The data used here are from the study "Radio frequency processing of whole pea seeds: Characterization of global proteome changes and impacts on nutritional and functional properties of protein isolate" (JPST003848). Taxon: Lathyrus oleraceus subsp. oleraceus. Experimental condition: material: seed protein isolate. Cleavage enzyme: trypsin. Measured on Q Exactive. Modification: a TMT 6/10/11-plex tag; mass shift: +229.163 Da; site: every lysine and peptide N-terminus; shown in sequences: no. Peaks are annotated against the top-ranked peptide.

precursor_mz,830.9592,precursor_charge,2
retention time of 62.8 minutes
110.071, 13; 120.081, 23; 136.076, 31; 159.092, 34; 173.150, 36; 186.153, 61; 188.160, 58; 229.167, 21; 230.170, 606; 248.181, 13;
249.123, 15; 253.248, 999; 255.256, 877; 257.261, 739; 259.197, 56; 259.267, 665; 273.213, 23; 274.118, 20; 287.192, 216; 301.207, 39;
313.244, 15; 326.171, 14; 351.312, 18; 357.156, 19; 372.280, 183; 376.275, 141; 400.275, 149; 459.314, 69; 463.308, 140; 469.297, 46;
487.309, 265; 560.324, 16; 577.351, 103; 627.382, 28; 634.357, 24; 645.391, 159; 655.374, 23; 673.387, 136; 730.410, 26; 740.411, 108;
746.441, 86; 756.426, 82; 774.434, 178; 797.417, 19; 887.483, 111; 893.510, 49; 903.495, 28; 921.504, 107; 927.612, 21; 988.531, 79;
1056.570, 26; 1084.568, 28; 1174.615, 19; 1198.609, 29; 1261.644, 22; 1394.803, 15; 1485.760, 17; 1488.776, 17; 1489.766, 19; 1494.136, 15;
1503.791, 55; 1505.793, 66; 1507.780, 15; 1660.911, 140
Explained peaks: 376.275 y(1)+, 463.308 y(2)+, 577.351 y(3)+, 740.411 y(4)+, 887.483 y(5)+, 988.531 y(6)+, 1174.615 y(7)+, 1261.644 y(8)+, 287.192 b(1)+, 400.275 b(2)+, 487.309 b(3)+, 673.387 b(4)+, 774.434 b(5)+, 921.504 b(6)+, 1084.568 b(7)+, 1198.609 b(8)+, 560.324 y(3)-NH3+, 469.297 b(3)-H2O+, 655.374 b(4)-H2O+, 756.426 b(5)-H2O+, 903.495 b(6)-H2O+, 259.197 a(1)+, 372.280 a(2)+, 459.314 a(3)+, 645.391 a(4)+, 746.441 a(5)+, 893.510 a(6)+, 1056.570 a(7)+, 1660.911 p+, 120.081 immonium F, 136.076 immonium Y, 159.092 immonium W, 230.170 cleaved tag
Hits:
  GLSWTFYNSK (0.99)
Modifications: only the fixed ones | Chemical formula: C73[13C]8H119N15[15N]2O20 | Theoretical neutral mass: 1659.9026 Da | Precursor error: +0.7 ppm | Bonds covered: 9 of 9 | Protein's organism: Pisum sativum | Measured neutral mass: 1659.904 Da